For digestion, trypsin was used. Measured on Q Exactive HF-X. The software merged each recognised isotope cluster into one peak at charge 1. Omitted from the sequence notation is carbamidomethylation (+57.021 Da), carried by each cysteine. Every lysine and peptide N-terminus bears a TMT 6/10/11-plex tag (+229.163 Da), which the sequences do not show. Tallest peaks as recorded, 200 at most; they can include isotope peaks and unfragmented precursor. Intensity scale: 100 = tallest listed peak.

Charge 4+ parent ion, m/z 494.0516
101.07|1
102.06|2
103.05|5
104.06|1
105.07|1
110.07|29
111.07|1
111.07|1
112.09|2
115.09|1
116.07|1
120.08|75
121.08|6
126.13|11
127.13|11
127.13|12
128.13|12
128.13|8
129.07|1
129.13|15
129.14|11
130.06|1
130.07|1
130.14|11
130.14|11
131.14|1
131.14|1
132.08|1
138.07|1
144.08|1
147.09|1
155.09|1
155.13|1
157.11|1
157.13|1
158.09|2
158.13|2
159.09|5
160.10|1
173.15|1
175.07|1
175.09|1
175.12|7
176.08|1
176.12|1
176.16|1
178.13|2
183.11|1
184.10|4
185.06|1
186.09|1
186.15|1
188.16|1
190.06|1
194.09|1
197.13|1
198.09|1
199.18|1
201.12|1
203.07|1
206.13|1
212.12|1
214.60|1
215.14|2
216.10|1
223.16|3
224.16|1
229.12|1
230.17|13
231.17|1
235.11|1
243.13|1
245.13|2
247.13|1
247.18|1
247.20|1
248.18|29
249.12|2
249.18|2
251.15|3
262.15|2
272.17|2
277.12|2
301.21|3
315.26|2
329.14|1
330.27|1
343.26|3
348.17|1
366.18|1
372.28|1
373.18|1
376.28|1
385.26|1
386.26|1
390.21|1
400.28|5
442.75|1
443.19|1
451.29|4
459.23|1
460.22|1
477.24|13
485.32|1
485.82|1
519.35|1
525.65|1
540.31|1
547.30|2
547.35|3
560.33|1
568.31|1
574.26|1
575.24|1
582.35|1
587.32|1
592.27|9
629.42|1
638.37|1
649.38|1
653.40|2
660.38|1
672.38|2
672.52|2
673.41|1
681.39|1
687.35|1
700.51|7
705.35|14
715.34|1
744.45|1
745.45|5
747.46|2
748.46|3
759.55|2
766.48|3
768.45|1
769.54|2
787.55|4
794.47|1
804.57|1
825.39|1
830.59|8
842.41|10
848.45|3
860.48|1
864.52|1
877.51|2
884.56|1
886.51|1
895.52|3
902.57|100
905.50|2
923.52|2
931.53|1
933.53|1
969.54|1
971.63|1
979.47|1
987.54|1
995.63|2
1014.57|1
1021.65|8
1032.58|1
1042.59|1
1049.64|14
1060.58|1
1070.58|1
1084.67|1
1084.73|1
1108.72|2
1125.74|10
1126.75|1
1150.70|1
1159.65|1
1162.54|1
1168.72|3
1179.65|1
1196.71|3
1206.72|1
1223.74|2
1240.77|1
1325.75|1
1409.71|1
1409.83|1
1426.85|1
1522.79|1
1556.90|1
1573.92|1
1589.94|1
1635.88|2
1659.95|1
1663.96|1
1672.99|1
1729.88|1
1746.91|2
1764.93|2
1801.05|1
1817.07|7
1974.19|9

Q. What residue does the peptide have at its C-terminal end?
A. The residue is arginine (R).

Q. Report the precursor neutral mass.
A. Multiplying (m/z − 1.00728) by 4 gives a neutral mass of 1972.177 Da.

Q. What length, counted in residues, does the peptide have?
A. 12 residues.

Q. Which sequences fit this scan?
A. AVFWDIKNRLPR (0.99)

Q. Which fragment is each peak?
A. y1+ = 175.12 | y2+ = 272.17 | y3+ = 385.26 | y7+ = 1125.74 | y8+ = 1240.77 | y9+ = 1426.85 | y10+ = 1573.92 | y11+ = 1672.99 | b1+ = 301.21 | b2+ = 400.28 | b3+ = 547.35 | b5+ = 848.45 | y1-H2O+ = 157.11 | y1-NH3+ = 158.09 | y5-NH3+ = 638.37 | y6-NH3+ = 995.63 | y7-NH3+ = 1108.72 | y8-NH3+ = 1223.74 | y9-NH3+ = 1409.83 | y10-NH3+ = 1556.90 | a2+ = 372.28 | a3+ = 519.35 | immonium R-NH3 = 112.09 | immonium F = 120.08 | immonium W = 159.09 | tag ion = 230.17 | reporter = 126.13 | reporter = 127.13 | reporter = 127.13 | reporter = 128.13 | reporter = 128.13 | reporter = 129.13 | reporter = 129.14 | reporter = 130.14 | reporter = 130.14 | reporter = 131.14 | reporter = 131.14 | immonium F M+1 = 121.08 | immonium W M+1 = 160.10 | y1+ M+1 = 176.12 | tag ion M+1 = 231.17 | y7+ M+1 = 1126.75

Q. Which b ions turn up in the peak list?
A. b1, b2, b3 and b5.

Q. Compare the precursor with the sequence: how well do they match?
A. The m/z calculates to 494.0517, so the error is -0.2 ppm.